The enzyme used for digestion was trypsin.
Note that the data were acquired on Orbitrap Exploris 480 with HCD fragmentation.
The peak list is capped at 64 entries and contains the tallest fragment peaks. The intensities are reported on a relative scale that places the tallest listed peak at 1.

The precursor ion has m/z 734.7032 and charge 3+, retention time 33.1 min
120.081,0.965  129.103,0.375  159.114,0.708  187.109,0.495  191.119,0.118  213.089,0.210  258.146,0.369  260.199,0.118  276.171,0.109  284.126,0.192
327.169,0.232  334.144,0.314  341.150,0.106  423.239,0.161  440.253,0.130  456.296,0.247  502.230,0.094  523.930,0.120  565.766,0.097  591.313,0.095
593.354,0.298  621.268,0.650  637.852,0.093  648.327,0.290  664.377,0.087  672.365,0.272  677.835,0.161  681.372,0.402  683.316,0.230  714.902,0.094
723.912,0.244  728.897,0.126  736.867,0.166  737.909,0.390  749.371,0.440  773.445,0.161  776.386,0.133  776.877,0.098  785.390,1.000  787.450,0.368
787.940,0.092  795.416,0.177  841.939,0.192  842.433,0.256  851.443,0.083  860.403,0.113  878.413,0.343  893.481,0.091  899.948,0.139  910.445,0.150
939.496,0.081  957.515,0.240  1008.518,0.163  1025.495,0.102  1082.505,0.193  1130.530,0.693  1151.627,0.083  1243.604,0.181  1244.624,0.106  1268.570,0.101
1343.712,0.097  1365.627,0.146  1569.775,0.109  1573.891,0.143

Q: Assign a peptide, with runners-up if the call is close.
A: SVAFDLPTQIGYDSDHPLAR 99%

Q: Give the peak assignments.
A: 120.081 Imm-F | 159.114 a2 | 187.109 b2 | 258.146 b3 | 327.169 internal PTQ | 334.144 internal AFD | 440.253 internal LPTQ | 456.296 y4 | 502.230 b5-H2O | 565.766 y10^2 | 593.354 y5 | 736.867 y13^2 | 776.386 y14-H2O^2 | 776.877 y14-NH3^2 | 785.390 y14^2 | 795.416 y7 | 841.939 y15^2 | 910.445 y8 | 1130.530 y10 | 1243.604 y11 | 1569.775 y14

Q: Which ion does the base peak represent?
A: Ion: y14^2. m/z: 785.390. Corresponds to the last 14 residues (PTQIGYDSDHPLAR), charge 2+.

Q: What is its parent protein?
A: methylmalonyl-CoA mutase (GFC01_09005, A0A6N7ISB4, Desulfofundulus thermobenzoicus), residues 113 to 132; the same sequence is also encoded elsewhere (other genes: 1).

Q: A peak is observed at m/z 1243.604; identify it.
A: Ion: y11. m/z: 1243.604. Corresponds to the last 11 residues (IGYDSDHPLAR), charge 1+.

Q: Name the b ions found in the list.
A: b2 and b3.